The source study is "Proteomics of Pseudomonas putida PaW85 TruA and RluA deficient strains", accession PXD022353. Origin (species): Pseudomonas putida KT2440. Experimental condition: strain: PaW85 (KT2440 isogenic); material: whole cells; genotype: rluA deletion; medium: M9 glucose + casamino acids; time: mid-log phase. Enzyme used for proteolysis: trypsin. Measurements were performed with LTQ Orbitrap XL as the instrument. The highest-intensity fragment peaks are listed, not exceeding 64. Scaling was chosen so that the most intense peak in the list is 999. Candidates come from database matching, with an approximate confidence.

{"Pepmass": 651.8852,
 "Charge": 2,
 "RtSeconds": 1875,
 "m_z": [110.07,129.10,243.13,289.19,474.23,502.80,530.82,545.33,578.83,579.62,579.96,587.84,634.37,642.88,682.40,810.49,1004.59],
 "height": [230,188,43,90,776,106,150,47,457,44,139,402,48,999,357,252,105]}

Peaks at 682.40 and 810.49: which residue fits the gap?
Gap: 128.09 | Match: lysine (K) | Residue mass: 128.09

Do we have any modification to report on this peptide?
No modifications to list.

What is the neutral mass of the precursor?
The neutral mass is 1301.756 Da, from (m/z − 1.00728) × 2.

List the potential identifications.
ELLHKHRLEK
Chance of being right: 0.99
Also possible: nothing close

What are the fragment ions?
110.07 Imm-H, 129.10 y1-H2O, 243.13 b2, 530.82 y8 2+, 545.33 y4, 578.83 b9 2+, 642.88 parent-H2O 2+, 682.40 y5, 810.49 y6